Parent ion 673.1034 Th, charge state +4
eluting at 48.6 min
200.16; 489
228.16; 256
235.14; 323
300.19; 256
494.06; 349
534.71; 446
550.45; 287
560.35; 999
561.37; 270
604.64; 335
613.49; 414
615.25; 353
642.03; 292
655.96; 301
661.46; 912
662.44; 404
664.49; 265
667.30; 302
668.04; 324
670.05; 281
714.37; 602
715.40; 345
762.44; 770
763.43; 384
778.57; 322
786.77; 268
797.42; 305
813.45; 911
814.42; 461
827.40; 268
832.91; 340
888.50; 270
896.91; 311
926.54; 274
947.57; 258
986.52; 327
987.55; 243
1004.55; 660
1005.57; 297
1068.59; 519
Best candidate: YNHEAVVLNGQIYAIGGQTTGAATLK
Match confidence: 99%
Modifications: none | Calculated mass: 2688.3871 Da | Mass error: -1.0 ppm | Backbone bonds with an ion: 13 of 25 | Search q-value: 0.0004 | Protein's organism: Ruminiclostridium cellulolyticum | Neutral mass: 2688.384 Da | Order not shown by the fragments: Y1-A5, N9-G10, Y13-A14, G17-Q18, G21-K26
Ions assigned: y6 = 560.35, y7 = 661.46, y8 = 762.44, y10 = 947.57, y11 = 1004.55, y16(2+) = 797.42, b5 = 615.25, b6 = 714.37, b7 = 813.45, b8 = 926.54, b11(2+) = 613.49, b12(2+) = 670.05, b14(2+) = 786.77, y6 M+1 = 561.37, y7 M+1 = 662.44, b6 M+1 = 715.40, y8 M+1 = 763.43, b7 M+1 = 814.42, y11 M+1 = 1005.57

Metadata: Experimental condition: organism: Ruminiclostridium cellulolyticum + Desulfovibrio vulgaris + Methanospirillum hungatei + Methanosaeta concilii; strain: H10 + Hildenborough + JF-1 + GP6; material: cells (quad-culture cell pellet); medium: modified VM medium with 10 g/L cellulose. Digestion enzyme: trypsin. Data were collected with HCD fragmentation on LTQ Orbitrap Elite. Fragment m/z values are accurate only to about 0.5.